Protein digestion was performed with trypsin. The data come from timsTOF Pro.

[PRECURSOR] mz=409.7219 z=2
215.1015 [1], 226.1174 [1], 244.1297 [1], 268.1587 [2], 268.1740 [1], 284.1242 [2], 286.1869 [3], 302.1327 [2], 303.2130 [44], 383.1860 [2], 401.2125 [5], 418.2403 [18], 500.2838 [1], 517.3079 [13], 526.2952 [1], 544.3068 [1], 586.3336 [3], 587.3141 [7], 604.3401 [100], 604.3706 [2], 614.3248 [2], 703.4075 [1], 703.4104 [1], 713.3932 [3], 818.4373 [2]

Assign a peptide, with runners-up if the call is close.
* DVSVDKR | very high, 99%

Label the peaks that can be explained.
b2 at 215.1015; internal DK at 244.1297; b3-H2O at 284.1242; y2-NH3 at 286.1869; b3 at 302.1327; y2 at 303.2130; y3 at 418.2403; y4-NH3 at 500.2838; y4 at 517.3079; y5-H2O at 586.3336; y5-NH3 at 587.3141; y5 at 604.3401; y6 at 703.4104; parent at 818.4373

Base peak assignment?
The peak at m/z 604.3401 is y5: the last 5 residues (SVDKR), charge 1+.

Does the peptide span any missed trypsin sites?
1: after K6.

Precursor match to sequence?
The deviation from the calculated m/z of 409.7220 is -0.2 ppm.

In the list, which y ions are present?
y2, y3, y4, y5 and y6.